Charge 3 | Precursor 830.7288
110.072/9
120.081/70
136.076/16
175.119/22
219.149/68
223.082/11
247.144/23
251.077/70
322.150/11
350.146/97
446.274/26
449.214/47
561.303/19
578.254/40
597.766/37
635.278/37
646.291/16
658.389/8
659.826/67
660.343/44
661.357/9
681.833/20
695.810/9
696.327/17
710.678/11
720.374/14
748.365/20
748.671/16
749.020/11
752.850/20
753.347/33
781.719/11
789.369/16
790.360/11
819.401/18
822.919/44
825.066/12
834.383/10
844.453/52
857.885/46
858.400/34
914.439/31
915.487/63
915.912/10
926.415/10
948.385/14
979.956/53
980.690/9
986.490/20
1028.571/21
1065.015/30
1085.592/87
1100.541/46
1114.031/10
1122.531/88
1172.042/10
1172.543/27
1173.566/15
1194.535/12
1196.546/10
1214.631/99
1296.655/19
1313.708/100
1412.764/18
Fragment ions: 175.119 [y1], 446.274 [y4], 561.303 [y5], 986.490 [y8], 1100.541 [y9], 1296.655 [y11], 789.369 [y14++], 857.885 [y15++], 914.439 [y16++], 979.956 [y17++], 1065.015 [y19++], 1122.531 [y20++], 1172.042 [y21++], 247.144 [b2], 1194.535 [b11], 597.766 [b11++], 646.291 [b12++], 752.850 [b14++], 834.383 [b15++], 915.912 [b16++], 1114.031 [y20-NH3++], 219.149 [a2], 825.066 [precursor-NH3+++], 110.072 [H immonium], 120.081 [F immonium], 136.076 [Y immonium], 753.347 [b14++ M+1], 1172.543 [y21++ M+1]
Proposed sequence: FVDGLMIHSGDPVNYYVDTAVR plus a sodium ion in place of a proton (+21.982 Da), site not determined
Match probability: 90%
Competing matches: none
Protein's organism: Homo sapiens

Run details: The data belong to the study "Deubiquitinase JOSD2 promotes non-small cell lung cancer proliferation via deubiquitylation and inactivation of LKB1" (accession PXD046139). The sample originates from Homo sapiens. The proteins were cleaved with trypsin. Mass spectrometer: Q Exactive Plus. Fragmentation method: HCD.